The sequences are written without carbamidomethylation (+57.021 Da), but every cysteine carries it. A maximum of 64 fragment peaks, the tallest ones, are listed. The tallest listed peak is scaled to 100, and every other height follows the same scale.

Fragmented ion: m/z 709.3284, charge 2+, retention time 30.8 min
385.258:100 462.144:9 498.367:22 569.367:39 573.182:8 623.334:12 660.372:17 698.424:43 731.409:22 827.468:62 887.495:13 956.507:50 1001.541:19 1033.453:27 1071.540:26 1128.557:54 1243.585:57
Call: SSDGDEEEAIPLR (confidence 0.99)
PTMs: none
Molecular formula: C57H92N16O26
Calculated mass: 1416.6369 Da
Cleavages seen: 7 of 12
Peak assignments: y(3)+ = 385.258, y(7)+ = 827.468, y(11)+ = 1243.585, y(10)+ = 1128.557, y(8)+ = 956.507, y(6)+ = 698.424, y(9)+ = 1071.540, b(5)+ = 462.144, b(6)-H2O+ = 573.182

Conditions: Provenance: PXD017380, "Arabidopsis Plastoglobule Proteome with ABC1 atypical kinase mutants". The sample was obtained from Arabidopsis thaliana. Recorded for this sample: strain: Col-0; time: 2.5 weeks growth; medium: soil, 16 hour photoperiod. The digestion used trypsin. Run on Q Exactive.